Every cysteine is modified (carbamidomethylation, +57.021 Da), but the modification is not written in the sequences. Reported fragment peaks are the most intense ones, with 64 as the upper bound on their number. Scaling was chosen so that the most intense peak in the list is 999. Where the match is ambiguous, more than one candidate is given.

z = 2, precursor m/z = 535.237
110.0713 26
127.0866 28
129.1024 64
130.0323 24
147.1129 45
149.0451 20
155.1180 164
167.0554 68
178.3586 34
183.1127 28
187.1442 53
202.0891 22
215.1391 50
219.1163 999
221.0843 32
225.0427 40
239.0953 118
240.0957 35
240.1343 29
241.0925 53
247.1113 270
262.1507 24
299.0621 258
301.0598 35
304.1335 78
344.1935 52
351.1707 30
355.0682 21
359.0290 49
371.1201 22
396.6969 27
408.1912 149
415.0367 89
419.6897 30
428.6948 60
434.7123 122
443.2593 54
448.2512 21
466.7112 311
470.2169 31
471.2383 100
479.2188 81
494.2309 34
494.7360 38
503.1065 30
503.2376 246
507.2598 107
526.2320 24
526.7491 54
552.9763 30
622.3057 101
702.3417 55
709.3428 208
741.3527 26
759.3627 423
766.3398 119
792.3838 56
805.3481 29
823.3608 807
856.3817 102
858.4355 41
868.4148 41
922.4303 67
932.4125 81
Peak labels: 129.1024 y1-H2O, 147.1129 y1, 183.1127 b2-CH4SO, 219.1163 a2, 240.1343 b3-CH4SO, 247.1113 b2, 304.1335 b3, 344.1935 y4-CH4SO, 351.1707 y3, 408.1912 y4, 443.2593 y5-CH4SO, 503.2376 precursor-CH4SO++, 507.2598 y5, 526.2320 precursor-H2O++, 702.3417 y8-CH4SO, 759.3627 y9-CH4SO, 766.3398 y8, 805.3481 y9-H2O, 823.3608 y9, 858.4355 y10-CH4SO, 922.4303 y10
Proposed sequence: M[+15.9949]VGGSDVGGM[+15.9949]K
ID confidence: very high
Elemental formula: C41H72N12O17S2 | Calculated monoisotopic mass: 1068.4580 Da | Bond coverage: 7 of 10 | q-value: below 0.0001 | Protein: Probable cinnamyl alcohol dehydrogenase 9 (CAD9, P42734) | Protein positions: 297-307 | Precursor neutral mass: 1068.459 Da

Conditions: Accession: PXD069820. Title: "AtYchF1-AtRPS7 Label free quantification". Sample origin: Arabidopsis thaliana. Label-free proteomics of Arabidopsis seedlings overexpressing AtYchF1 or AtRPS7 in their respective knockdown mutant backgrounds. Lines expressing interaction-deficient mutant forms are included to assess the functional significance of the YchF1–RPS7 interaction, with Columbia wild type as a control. Total protein from 11-day-old whole seedlings, chloroform-methanol precipitation, urea lysis, DTT/iodoacetamide, overnight tryptic digestion, C18 desalting; label-free LC-MS/MS on an Orbitrap Fusion Lumos. Sample conditions: material: whole seedlings; time: 11 days old. Peptides were generated by digestion with trypsin. The instrument in this experiment was Orbitrap Fusion Lumos; ions were fragmented by HCD.